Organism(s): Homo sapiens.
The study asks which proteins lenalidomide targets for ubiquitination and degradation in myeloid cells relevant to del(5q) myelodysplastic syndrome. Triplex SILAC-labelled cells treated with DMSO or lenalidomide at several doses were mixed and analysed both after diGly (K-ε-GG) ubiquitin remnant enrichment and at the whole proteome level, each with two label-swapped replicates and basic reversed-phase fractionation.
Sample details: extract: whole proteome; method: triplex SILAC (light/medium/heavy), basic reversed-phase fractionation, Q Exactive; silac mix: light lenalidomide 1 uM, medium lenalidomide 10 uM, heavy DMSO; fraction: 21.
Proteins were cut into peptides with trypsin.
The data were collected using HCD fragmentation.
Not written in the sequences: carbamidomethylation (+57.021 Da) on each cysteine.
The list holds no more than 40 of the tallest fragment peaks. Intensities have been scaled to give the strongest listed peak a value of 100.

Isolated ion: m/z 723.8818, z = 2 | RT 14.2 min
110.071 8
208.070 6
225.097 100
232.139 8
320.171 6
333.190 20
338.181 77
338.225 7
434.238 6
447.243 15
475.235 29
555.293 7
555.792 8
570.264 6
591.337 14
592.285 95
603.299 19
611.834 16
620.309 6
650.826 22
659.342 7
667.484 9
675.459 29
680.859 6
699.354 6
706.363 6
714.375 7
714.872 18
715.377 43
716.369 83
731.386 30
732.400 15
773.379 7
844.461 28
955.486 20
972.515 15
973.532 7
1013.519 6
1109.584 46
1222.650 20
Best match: SHLHQKPGQTWK
Match confidence: very high
Could also be: -
PTMs: none; Elemental formula: C65H99N21O17; Theoretical neutral mass: 1445.7528 Da; Precursor mass error: -2.6 ppm; Intensity explained: 68%; Protein's organism: Homo sapiens; Observed mass: 1445.749 Da
Peak annotations:
m/z 333.190: y2
m/z 434.238: y3
m/z 716.369: y6
m/z 844.461: y7
m/z 972.515: y8
m/z 1109.584: y9
m/z 555.293: y9++
m/z 1222.650: y10
m/z 611.834: y10++
m/z 225.097: b2
m/z 338.181: b3
m/z 475.235: b4
m/z 603.299: b5
m/z 731.386: b6
m/z 1013.519: b9
m/z 650.826: b11++
m/z 955.486: y8-NH3
m/z 320.171: b3-H2O
m/z 447.243: a4
m/z 714.872: precursor-H2O++
m/z 570.264: int(PGQTW)
m/z 110.071: imm. H
m/z 555.792: y9++ isotope